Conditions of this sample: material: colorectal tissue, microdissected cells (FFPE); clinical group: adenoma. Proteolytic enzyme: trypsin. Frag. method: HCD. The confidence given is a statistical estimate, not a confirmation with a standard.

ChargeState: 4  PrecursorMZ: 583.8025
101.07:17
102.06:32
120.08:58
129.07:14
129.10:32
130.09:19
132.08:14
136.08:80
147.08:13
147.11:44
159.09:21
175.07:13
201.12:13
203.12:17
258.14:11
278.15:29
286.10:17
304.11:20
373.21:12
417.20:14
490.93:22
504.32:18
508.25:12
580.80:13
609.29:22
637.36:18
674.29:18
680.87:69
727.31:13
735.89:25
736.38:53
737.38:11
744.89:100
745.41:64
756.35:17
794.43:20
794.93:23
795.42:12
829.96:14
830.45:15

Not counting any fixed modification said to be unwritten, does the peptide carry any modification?
No reportable modification.

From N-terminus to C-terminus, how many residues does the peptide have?
A total of 21 residues.

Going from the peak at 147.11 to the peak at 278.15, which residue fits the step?
Gap: 131.04 | Match: methionine (M) | Residue mass: 131.04

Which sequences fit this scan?
SSEIEQAVQSLDRNGVDLLMK - 99%

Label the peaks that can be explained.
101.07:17 Imm-Q
102.06:32 Imm-E
120.08:58 unknown
129.07:14 unknown
129.10:32 y1-H2O
130.09:19 y1-NH3
132.08:14 unknown
136.08:80 unknown
147.08:13 a2
147.11:44 y1
159.09:21 unknown
175.07:13 b2
201.12:13 internal SL
203.12:17 unknown
258.14:11 unknown
278.15:29 y2
286.10:17 b3-H2O
304.11:20 b3
373.21:12 unknown
417.20:14 b4
490.93:22 unknown
504.32:18 y4
508.25:12 unknown
580.80:13 y10 2+
609.29:22 unknown
637.36:18 y11 2+
674.29:18 b6
680.87:69 y12 2+
727.31:13 unknown
735.89:25 y13-H2O 2+
736.38:53 y13-NH3 2+
737.38:11 unknown
744.89:100 y13 2+
745.41:64 unknown
756.35:17 unknown
794.43:20 y14 2+
794.93:23 y14 2+ M+1
795.42:12 unknown
829.96:14 y15 2+
830.45:15 unknown